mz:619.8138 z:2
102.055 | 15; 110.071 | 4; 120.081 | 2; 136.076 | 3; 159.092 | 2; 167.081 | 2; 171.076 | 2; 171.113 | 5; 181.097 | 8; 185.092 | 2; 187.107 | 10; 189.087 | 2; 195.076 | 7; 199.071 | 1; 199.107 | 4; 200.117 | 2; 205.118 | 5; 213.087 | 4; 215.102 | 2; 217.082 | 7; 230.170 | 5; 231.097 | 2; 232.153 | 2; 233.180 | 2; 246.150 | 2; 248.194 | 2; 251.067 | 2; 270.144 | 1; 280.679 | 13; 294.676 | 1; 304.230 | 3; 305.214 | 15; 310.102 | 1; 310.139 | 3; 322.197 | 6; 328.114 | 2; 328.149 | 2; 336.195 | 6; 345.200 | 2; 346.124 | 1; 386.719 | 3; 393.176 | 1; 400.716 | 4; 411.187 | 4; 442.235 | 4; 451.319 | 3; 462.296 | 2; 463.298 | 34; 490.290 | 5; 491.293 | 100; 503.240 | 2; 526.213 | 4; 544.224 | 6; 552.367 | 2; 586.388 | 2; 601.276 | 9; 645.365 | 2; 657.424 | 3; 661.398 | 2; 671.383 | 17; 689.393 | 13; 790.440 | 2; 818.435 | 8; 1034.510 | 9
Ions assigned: 205.118 is y2 +VS, 491.293 is b1 +[TMTpro]-W, 689.393 is b3 +PT, 818.435 is b4 +E, 1034.510 is b6 +TD, 187.107 is y2-H2O, 671.383 is b3-H2O, 463.298 is a1, 661.398 is a3, 790.440 is a4, 171.113 is internal PT-CO, 181.097 is internal PT-H2O, 189.087 is internal TD-CO, 199.071 is internal TD-H2O, 199.107 is internal PT, 213.087 is internal TE-H2O, 215.102 is internal DV, 217.082 is internal TD, 231.097 is internal TE, 310.139 is internal PTE-H2O, 328.114 is internal ETD-H2O, 328.149 is internal PTE, 346.124 is internal ETD, 544.224 is internal PTETD, 102.055 is imm. E, 159.092 is imm. W, 305.214 is whole tag
Potential peptides:
* [TMTpro]-WPTETDVS (prob. 0.90)
Intensity explained: 70%
Bond coverage: 4 of 7
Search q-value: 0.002
Species: Homo sapiens
Precursor neutral mass: 1237.613 Da
Stretches of unproven order: P2-T3, T5-D6, V7-S8

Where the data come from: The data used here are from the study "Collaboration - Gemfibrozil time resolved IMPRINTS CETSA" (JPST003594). The material is from Homo sapiens. PC3 cells treated with gemfibrozil or DMSO, heat-challenged at several temperatures, soluble proteins digested, TMT16 labelled and pooled per temperature, fractionated offline, analysed on a Q Exactive. The sample: strain: PC3; fraction: 5. Enzyme used for proteolysis: trypsin. Instrument: Q Exactive (fragmentation by HCD).